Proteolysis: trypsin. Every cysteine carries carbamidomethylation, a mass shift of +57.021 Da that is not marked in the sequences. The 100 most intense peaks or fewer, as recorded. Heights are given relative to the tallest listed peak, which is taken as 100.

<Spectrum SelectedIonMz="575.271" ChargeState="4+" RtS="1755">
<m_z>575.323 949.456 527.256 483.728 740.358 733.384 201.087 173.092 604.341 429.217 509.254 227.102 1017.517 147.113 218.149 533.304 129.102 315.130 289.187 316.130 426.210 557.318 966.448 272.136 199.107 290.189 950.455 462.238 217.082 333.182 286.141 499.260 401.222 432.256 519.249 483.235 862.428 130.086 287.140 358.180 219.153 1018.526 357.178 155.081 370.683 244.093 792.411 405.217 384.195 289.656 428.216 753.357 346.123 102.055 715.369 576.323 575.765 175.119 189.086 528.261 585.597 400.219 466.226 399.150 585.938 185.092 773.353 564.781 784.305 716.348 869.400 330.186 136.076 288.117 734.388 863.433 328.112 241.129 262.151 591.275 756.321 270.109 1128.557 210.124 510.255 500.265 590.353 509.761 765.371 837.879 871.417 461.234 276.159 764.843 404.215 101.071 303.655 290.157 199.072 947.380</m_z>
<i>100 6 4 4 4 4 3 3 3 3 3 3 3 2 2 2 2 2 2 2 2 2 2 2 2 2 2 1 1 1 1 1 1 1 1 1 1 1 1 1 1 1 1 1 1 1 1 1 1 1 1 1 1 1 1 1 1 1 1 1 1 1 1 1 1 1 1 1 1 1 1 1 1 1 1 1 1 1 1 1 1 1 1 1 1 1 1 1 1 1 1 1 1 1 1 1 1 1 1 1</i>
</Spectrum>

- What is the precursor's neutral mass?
  2297.055 Da; that is (m/z − 1.00728) times 4.

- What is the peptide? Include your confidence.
  * RDPGTPENGNDQPQSDKESVK, 99%

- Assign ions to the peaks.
  * 147.113 = y1
* 590.353 = y5
* 792.411 = y7
* 1017.517 = y9
* 716.348 = y13++
* 773.353 = y14++
* 837.879 = y15++
* 591.275 = y16+++
* 272.136 = b2
* 426.210 = b4
* 527.256 = b5
* 753.357 = b7
* 129.102 = y1-H2O
* 130.086 = y1-NH3
* 1128.557 = y10-NH3
* 564.781 = y10-NH3++
* 764.843 = y14-NH3++
* 509.254 = b5-H2O
* 303.655 = b6-H2O++
* 499.260 = a5
* 270.109 = int DPG
* 101.071 = immonium Q
* 102.055 = immonium E
* 500.265 = a5 isotope
* 510.255 = b5-H2O isotope
* 528.261 = b5 isotope
* 1018.526 = y9 isotope

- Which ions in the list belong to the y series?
  y1, y5, y7, y9, y13, y14, y15 and y16.

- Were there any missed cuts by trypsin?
  2 found, after R1 and K17.

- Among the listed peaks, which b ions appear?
  b2, b4, b5 and b7.

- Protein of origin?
  Endomucin (Emcn, Q9R0H2), residues 219 to 239.